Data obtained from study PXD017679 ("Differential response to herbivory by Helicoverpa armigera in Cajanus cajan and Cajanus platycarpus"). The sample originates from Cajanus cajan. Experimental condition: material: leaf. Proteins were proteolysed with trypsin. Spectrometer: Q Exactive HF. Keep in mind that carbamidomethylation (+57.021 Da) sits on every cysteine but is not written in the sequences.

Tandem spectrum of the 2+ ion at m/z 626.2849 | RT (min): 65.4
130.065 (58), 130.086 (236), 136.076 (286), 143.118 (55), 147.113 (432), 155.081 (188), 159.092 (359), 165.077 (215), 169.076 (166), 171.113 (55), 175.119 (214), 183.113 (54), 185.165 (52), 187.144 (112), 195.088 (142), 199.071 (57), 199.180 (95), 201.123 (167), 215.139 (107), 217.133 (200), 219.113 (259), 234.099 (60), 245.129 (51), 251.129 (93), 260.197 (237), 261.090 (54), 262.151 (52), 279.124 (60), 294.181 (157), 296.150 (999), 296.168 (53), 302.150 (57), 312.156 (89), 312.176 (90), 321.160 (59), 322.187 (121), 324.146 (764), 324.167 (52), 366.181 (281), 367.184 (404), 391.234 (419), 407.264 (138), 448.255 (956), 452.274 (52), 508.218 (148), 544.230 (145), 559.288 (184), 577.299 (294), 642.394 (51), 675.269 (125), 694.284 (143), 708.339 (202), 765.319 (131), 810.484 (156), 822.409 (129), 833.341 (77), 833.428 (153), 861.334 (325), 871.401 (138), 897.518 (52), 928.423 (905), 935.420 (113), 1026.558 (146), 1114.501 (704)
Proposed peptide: HWGYMEGPFK
Estimated probability: 0.99
Alternatives: n/a
PTMs: none; Calculated monoisotopic mass: 1250.5543 Da; Bond coverage: 9 of 9; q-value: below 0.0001; Protein: Pathogen-related protein (KK1_046120, A0A151QS45); Location: 142-151; Measured neutral mass: 1250.555 Da
Peak annotations:
- a2, 296.150
- y4, 448.255
- y8, 928.423
- b2, 324.146
- y9, 1114.501
- y1, 147.113
- y3, 391.234
- imm. W, 159.092
- b7, 861.334
- y5, 577.299
- imm. Y, 136.076
- y1-17, 130.086
- y6, 708.339
- int. PF-28, 217.133
- int. GP, 155.081
- y5-18, 559.288
- y2, 294.181
- b4, 544.230
- y7, 871.401
- b5, 675.269
- a7, 833.341
- int. GPF, 302.150
- int. ME, 261.090
- int. PF, 245.129